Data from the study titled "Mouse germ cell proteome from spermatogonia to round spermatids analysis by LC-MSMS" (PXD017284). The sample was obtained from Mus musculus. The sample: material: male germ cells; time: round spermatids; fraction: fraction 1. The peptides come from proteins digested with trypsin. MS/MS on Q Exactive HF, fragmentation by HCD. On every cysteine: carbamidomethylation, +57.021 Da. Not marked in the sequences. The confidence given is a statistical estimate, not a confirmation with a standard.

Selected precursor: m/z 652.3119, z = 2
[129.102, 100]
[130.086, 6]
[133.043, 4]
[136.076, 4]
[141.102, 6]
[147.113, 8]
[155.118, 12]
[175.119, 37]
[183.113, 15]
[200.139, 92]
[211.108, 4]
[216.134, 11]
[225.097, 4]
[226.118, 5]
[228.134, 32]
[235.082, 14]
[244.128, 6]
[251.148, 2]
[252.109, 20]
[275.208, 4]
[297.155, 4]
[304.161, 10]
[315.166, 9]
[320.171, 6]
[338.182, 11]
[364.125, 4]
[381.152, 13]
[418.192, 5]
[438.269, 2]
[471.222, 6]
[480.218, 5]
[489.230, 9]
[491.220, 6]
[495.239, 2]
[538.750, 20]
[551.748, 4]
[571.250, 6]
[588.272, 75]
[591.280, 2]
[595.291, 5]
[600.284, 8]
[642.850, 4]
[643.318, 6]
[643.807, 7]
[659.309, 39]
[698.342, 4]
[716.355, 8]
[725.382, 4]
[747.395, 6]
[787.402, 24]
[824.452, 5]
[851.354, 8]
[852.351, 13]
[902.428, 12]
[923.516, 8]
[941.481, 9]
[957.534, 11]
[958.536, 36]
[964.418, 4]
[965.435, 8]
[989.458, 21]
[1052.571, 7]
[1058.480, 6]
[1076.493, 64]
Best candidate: NISSDKAPGSGDR
Estimated probability: 99%
Competing matches: none
Modifications: none
Elemental formula: C51H86N18O22
Calculated mass: 1302.6164 Da
Precursor error: -5.5 ppm
Explained intensity: 55%
Backbone bonds with an ion: 9 of 12
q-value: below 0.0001
From protein: A-kinase anchor protein 3 (Akap3, O88987)
Protein positions: 190-202
Neutral mass: 1302.609 Da
Identified fragments:
200.14  a2+
588.27  y6+
1076.49  y11+
659.31  y7+
175.12  y1+
228.13  b2+
787.40  y8+
989.46  y10+
538.75  y11++
902.43  y9+
216.13  int(DK-CO)
315.17  b3+
716.36  b7+
643.81  precursor-NH3++
244.13  int(DK)
491.22  y5+
1058.48  y11-H2O+
571.25  y6-NH3+
595.29  y12++
418.19  int(SSDK)
226.12  int(APG)
211.11  b2-NH3+
297.16  b3-H2O+
698.34  b7-H2O+
495.24  y10++